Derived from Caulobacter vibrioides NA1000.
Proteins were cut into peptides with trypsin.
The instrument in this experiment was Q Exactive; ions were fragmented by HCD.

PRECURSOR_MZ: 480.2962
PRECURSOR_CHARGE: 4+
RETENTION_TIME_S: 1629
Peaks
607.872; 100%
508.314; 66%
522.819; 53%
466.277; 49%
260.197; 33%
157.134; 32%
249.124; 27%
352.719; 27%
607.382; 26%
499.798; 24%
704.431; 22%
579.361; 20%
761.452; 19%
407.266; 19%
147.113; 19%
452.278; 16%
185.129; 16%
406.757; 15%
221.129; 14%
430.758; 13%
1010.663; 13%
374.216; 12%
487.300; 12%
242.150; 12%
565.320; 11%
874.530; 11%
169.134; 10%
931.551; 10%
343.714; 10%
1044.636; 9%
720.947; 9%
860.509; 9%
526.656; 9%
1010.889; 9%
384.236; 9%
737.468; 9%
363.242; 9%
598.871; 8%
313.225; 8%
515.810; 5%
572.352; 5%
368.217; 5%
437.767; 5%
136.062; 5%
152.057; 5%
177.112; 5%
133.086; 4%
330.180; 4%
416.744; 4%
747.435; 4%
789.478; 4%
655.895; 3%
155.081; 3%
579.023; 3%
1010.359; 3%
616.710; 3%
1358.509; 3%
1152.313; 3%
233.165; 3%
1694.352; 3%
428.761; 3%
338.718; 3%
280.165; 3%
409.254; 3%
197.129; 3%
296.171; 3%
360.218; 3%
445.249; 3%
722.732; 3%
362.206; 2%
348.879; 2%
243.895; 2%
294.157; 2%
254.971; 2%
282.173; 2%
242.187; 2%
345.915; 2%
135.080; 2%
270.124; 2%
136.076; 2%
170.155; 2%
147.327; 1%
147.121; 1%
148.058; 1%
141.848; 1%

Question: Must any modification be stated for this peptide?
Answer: Modifications to report: none.

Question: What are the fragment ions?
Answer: y1 +K (147.113); y2 +L (260.197); y3 +F (407.266); y4 +T (508.314); y5 +V (607.382); y6 +P (704.431); y6²⁺ (352.719); y7 +G (761.452); y13²⁺ (720.947); y14²⁺ +H (789.478); y14³⁺ (526.656); b2 +AL (185.129); b3 +G (242.150); b7²⁺ (368.217); b8²⁺ +P (416.744); b9 +V (931.551); b9²⁺ (466.277); b10 +L (1044.636); b10²⁺ (522.819); b10³⁺ (348.879); b11²⁺ +L (579.361); b12²⁺ +G (607.872); y2-H2O (242.187); y6-H2O²⁺ (343.714); b12-H2O²⁺ (598.871); a2 (157.134); int(GP) (155.081); int(PV-CO) (169.134); int(PV) (197.129); int(TF-CO) (221.129); int(TF) (249.124); int(GVH) (294.157); int(TFL) (362.206)

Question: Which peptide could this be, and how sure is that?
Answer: ALGVHTRPVLLGPVTFLK
Confidence: 99%

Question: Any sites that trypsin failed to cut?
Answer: None were missed.